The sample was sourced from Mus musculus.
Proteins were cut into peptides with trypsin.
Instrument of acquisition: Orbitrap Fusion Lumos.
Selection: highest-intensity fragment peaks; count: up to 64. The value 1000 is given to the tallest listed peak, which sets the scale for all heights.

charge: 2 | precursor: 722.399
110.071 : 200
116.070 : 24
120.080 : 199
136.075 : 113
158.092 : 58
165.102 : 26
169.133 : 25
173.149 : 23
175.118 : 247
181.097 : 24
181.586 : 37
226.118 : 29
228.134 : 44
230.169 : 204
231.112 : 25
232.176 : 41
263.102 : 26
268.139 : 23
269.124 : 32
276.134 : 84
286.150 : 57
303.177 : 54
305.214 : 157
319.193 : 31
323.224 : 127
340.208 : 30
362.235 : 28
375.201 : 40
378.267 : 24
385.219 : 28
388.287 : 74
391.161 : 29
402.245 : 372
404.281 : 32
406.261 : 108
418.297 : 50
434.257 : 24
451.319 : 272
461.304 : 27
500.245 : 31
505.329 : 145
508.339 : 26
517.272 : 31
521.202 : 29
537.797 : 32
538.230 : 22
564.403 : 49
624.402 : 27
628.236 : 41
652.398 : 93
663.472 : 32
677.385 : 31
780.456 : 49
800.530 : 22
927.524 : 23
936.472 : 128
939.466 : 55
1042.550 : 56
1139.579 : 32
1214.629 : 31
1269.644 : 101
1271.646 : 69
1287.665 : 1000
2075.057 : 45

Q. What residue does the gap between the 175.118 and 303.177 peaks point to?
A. Observed 128.059, residue mass 128.059, matched to glutamine (Q).

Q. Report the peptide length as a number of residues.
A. The peptide is 9 residues long.

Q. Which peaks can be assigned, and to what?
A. 120.080 is immonium F | 158.092 is y1-NH3 | 175.118 is y1 | 286.150 is y2-NH3 | 303.177 is y2 | 305.214 is intact tag | 375.201 is int(VFQ) | 378.267 is a1 | 385.219 is y3-NH3 | 391.161 is int(QFD) | 402.245 is y3 | 406.261 is b1 | 500.245 is y4-NH3 | 505.329 is b2 | 517.272 is y4 | 538.230 is int(FQFD) | 624.402 is a3 | 652.398 is b3 | 780.456 is b4 | 927.524 is b5 | 939.466 is y7 | 1042.550 is b6

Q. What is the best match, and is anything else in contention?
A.
1. (tmtpro)-TVFQFDVQR, 99%

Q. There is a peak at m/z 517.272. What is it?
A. That peak, m/z 517.272, is y4: the last 4 residues (DVQR), charge 1+.

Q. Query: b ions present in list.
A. b1, b2, b3, b4, b5 and b6.

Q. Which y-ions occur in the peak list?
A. y1, y2, y3, y4 and y7.